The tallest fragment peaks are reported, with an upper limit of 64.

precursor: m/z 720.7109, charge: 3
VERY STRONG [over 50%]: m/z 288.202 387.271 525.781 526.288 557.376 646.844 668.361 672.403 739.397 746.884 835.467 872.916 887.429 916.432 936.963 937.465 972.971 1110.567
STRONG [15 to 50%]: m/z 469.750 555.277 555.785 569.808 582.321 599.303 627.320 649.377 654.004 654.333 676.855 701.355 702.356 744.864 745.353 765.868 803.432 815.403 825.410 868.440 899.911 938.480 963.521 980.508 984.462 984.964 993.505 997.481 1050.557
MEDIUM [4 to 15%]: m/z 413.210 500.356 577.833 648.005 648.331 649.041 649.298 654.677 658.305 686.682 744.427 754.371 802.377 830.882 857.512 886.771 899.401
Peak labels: y(2) (288.202); y(3) (387.271); y(4) (500.356); y(9)^2 (525.781); b(5) (555.277); y(5) (557.376); y(10)^2 (582.321); y(11)^2 (646.844); y(17)^3 (654.004); y(17)^3+i (654.333); b(6) (668.361); y(6) (672.403); y(12)-H2O^2 (702.356); b(7) (739.397); y(13)^2 (746.884); y(14)^2 (803.432); y(7) (835.467); b(8) (868.440); y(8) (963.521); y(17)^2 (980.508); b(9) (997.481); y(9) (1050.557); b(10) (1110.567)
Candidates, best first: {"LSPQELAQ(+0.98)EISQYDGLVIR": "99%"}
Elemental formula: C95H154N24O33
Mass error: -0.1 ppm
Intensity explained: 46%
Backbone bonds with an ion: 14 of 18
Measured neutral mass: 2159.111 Da

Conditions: The digest was prepared with trypsin. Tandem mass spectra were obtained on LTQ Orbitrap Velos by means of CID fragmentation.